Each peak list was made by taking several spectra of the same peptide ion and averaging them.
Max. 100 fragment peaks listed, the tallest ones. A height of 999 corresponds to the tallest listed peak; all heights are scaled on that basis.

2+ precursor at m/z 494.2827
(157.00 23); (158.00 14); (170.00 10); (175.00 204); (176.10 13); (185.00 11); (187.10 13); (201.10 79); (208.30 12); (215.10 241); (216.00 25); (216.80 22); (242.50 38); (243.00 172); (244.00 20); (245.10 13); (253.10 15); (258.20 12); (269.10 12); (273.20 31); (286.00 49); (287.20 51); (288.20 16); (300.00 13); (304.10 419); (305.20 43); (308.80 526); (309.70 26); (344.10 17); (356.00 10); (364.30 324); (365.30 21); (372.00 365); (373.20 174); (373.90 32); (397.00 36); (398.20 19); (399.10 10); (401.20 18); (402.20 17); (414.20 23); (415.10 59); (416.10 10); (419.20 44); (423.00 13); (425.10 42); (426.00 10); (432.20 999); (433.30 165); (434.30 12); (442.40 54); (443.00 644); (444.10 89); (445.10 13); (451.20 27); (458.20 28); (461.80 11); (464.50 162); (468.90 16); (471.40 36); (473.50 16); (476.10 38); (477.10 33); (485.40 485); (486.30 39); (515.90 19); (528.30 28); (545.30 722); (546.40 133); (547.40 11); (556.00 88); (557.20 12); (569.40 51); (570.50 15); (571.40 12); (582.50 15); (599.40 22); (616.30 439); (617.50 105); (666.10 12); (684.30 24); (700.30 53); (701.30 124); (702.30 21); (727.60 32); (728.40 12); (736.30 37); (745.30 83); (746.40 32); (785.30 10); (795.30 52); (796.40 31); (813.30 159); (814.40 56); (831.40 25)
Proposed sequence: EIEAITRR, near certain
Calculated monoisotopic mass: 986.5509 Da
Backbone bonds with an ion: 5 of 7
Protein: Uncharacterized protein YjeJ (yjeJ, P39279)
Residues whose order the peaks leave open: E1-I2, T6-R7
Marked peaks:
432.20  y3
545.30  y4
443.00  b4
308.80  y5^2+
485.40  p-H2O^2+
616.30  y5
372.00  b3
215.10  a2
175.00  y1
243.00  b2
433.30  y3 isotope
813.30  b7
546.40  y4 isotope
444.10  b4 isotope
745.30  y6
814.40  b7 isotope
795.30  b7-H2O
425.10  b4-H2O
746.40  y6 isotope
157.00  y1-H2O
414.20  y3-H2O
426.00  b4-H2O isotope

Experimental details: The material is from Escherichia coli. MS2 fragmentation method: CID. Fragments were measured at unit resolution, so match them within 0.5 m/z.